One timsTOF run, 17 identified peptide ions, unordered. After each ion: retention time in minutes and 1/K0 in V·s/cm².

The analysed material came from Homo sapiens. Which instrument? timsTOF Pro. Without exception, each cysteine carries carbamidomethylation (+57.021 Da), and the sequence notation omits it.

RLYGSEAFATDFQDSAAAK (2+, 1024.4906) RT 53.1 min; 1/K0 = 1.225
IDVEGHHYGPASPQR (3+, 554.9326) RT 31.2 min; 1/K0 = 0.818
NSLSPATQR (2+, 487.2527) RT 17.3 min; 1/K0 = 0.815
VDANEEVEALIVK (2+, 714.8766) RT 66.5 min; 1/K0 = 1.005
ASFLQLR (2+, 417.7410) RT 49.4 min; 1/K0 = 0.792
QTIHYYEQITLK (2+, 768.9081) RT 47.5 min; 1/K0 = 1.050
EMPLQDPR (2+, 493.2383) RT 33.6 min; 1/K0 = 0.848
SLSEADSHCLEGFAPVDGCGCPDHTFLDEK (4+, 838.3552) RT 65.7 min; 1/K0 = 1.059
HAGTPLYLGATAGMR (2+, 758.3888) RT 45.5 min; 1/K0 = 1.034
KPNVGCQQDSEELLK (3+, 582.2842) RT 32.3 min; 1/K0 = 0.860
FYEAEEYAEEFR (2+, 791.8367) RT 60.6 min; 1/K0 = 1.033
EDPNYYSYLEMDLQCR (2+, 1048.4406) RT 78.5 min; 1/K0 = 1.183
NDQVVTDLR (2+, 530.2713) RT 33.6 min; 1/K0 = 0.862
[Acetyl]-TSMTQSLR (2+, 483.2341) RT 42.6 min; 1/K0 = 0.857
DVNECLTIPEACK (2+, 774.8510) RT 52.2 min; 1/K0 = 1.016
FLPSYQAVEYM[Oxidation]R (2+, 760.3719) RT 55.0 min; 1/K0 = 1.026
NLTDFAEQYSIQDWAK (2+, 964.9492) RT 82.5 min; 1/K0 = 1.148